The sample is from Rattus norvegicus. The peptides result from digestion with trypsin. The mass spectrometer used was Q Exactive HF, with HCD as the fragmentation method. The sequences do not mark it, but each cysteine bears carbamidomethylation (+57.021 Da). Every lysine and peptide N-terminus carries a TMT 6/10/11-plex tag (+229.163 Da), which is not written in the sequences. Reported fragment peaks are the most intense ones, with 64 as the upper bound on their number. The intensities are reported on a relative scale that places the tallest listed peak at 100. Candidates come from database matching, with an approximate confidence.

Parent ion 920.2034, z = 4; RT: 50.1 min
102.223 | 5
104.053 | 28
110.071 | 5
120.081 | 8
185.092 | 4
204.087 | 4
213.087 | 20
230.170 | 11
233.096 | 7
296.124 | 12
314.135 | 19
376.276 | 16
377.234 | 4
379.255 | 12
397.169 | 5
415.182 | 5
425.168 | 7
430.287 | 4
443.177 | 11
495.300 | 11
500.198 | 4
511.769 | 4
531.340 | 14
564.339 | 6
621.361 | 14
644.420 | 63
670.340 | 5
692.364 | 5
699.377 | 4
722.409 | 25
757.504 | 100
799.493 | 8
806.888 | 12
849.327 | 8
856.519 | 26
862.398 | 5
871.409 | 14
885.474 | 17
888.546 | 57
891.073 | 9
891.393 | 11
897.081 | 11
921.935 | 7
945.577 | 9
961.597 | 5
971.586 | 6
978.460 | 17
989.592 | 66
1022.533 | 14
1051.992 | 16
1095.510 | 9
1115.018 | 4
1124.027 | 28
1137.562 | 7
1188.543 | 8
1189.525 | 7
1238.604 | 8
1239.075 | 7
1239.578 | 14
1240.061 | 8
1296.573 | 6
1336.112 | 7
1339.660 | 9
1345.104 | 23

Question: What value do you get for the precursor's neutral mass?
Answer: Neutral mass: 3676.784 Da; formula: (m/z − 1.00728) × 4.

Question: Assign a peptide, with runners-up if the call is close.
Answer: SLTLLMTPDTEGSFDVECLTTDHYTGGMK (firm, 99%)

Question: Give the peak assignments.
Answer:
376.276  y1
564.339  y3
621.361  y4
722.409  y5
885.474  y6
1022.533  y7
511.769  y7++
1137.562  y8
1238.604  y9
1339.660  y10
806.888  y12++
871.409  y13++
978.460  y15++
1051.992  y16++
1095.510  y17++
1124.027  y18++
1188.543  y19++
1239.075  y20++
1296.573  y21++
1345.104  y22++
897.081  y22+++
430.287  b2
531.340  b3
644.420  b4
757.504  b5
888.546  b6
989.592  b7
862.398  y13-H2O++
1115.018  y18-H2O++
1336.112  y22-H2O++
971.586  b7-H2O
961.597  a7
185.092  internal PD-CO
213.087  internal PD
233.096  internal MT
296.124  internal TPD-H2O
314.135  internal TPD
415.182  internal TPDT
443.177  internal PDTE
500.198  internal PDTEG
104.053  immonium M
110.071  immonium H
120.081  immonium F
230.170  tag ion
1239.578  y20++ M+1

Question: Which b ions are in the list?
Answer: b2, b3, b4, b5, b6 and b7.

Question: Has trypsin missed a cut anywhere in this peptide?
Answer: No site was missed.

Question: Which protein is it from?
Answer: Ceruloplasmin (Cp, P13635), residues 676 to 704.

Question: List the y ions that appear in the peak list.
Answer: y1, y3, y4, y5, y6, y7, y8, y9, y10, y12, y13, y15, y16, y17, y18, y19, y20, y21 and y22.